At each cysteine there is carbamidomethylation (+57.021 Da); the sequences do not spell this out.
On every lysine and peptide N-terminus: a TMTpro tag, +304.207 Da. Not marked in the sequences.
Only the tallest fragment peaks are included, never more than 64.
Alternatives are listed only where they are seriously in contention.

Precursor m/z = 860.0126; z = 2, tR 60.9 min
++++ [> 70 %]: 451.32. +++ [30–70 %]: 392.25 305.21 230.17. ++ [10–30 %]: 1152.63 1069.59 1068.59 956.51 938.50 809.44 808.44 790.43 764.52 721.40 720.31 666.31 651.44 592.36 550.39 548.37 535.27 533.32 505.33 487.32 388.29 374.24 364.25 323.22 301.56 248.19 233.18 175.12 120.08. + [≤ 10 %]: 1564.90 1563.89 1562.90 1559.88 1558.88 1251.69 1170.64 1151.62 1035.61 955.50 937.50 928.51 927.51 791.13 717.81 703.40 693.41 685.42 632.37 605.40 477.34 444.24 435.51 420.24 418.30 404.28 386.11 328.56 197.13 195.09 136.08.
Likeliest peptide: SISESFLTVK
Match probability: 99%
Monoisotopic mass: 1718.0111 Da
Bonds covered: 9 of 9
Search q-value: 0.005
Protein: protein-serine/threonine phosphatase (Ssh2, A0ABK0L091)
Location: 63-72
Species: Rattus norvegicus
Observed mass: 1718.011 Da
Residues whose order the peaks leave open: none
Fragment annotation: 120.08 is Imm-F; 305.21 is tag ion; 364.25 is a1+; 392.25 is b1+; 451.32 is y1+; 477.34 is a2+; 487.32 is b2-H2O+; 505.33 is b2+; 550.39 is y2+; 592.36 is b3+; 651.44 is y3+; 693.41 is a4+; 703.40 is b4-H2O+; 721.40 is b4+; 764.52 is y4+; 790.43 is b5-H2O+; 808.44 is b5+; 927.51 is a6+; 937.50 is b6-H2O+; 955.50 is b6+; 1068.59 is b7+; 1069.59 is b7+ M+1; 1151.62 is b8-H2O+; 1152.63 is b8-H2O+ M+1

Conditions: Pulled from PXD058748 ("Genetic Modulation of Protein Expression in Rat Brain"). The sample material stems from Rattus norvegicus. Recorded for this sample: material: whole brain. Proteolysis was carried out with trypsin. The mass spectrometer used was Orbitrap Fusion, with HCD as the fragmentation method.